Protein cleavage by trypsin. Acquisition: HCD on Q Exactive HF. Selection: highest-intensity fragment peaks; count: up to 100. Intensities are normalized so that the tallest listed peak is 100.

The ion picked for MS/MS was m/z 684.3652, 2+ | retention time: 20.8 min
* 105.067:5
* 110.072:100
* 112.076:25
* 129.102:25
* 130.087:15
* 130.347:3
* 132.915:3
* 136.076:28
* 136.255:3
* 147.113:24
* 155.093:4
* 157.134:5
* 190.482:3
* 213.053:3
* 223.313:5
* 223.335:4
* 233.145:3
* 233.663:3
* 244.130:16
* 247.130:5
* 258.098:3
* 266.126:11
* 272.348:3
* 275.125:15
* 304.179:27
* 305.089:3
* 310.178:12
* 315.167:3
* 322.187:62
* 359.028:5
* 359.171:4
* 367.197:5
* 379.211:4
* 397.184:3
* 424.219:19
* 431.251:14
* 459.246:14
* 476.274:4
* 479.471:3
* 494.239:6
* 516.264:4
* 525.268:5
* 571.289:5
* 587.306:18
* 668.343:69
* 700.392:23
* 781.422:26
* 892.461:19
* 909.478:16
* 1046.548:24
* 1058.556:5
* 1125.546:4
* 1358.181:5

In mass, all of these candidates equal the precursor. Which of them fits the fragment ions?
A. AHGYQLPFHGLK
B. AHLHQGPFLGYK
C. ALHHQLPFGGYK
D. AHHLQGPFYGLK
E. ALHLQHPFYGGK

ALHHQLPFGGYK, option C. Compare the matched b and y ions: 2 for A, 10 for B, 14 for C, 5 for D and 7 for E.

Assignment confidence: near certain, 99%
Assigned peaks: 110.072: imm H, 129.102: y_1-H2O, 130.087: y_1-NH3, 136.076: imm Y, 147.113: y_1, 157.134: a_2, 247.130: internal HH-CO, 266.126: internal HQ, 275.125: internal HH, 304.179: b_3-H2O, 310.178: y_2, 322.187: b_3, 359.171: internal PFGG, 367.197: y_3, 379.211: internal HQL, 424.219: y_4, 431.251: a_4, 459.246: b_4, 571.289: y_5, 587.306: b_5, 668.343: y_6, 700.392: b_6, 781.422: y_7, 892.461: y_8-NH3, 909.478: y_8, 1046.548: y_9, 1058.556: b_10